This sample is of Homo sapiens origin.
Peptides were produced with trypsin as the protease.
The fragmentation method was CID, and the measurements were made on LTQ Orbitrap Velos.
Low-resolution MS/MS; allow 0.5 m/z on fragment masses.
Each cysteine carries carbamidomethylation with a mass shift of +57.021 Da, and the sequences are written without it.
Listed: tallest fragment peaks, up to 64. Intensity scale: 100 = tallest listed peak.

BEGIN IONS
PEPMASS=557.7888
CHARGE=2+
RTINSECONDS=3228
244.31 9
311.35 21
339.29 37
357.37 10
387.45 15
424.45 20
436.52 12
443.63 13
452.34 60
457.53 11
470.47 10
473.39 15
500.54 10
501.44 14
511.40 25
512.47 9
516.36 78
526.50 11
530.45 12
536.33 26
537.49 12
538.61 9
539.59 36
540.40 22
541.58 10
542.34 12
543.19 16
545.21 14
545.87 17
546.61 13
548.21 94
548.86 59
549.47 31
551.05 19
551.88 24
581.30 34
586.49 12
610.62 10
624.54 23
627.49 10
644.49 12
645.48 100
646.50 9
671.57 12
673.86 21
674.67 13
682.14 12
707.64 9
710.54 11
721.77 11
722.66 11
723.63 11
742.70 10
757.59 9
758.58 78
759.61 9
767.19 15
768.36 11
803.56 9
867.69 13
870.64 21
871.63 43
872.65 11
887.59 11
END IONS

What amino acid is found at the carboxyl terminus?
It is lysine (K).

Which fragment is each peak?
* 387.45 = y3 +FSK[+6.0201]
* 516.36 = y4 +E
* 645.48 = y5 +E
* 758.58 = y6 +L
* 871.63 = y7 +I
* 436.52 = y7 2+
* 244.31 = b2 +EN
* 357.37 = b3 +I
* 470.47 = b4 +L
* 339.29 = b3-H2O
* 452.34 = b4-H2O
* 548.86 = p-H2O 2+
* 646.50 = y5 isotope
* 759.61 = y6 isotope
* 872.65 = y7 isotope

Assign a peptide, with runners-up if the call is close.
ENILEEFSK[+6.0201] 98%

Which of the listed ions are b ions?
b2, b3 and b4.

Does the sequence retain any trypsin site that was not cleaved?
No missed cleavages.

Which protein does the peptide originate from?
Heterogeneous nuclear ribonucleoprotein R (HNRNPR, O43390), residues 260 to 268.

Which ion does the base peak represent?
Ion y5 is the peak at m/z 645.48: the last 5 residues (EEFSK), charge 1+.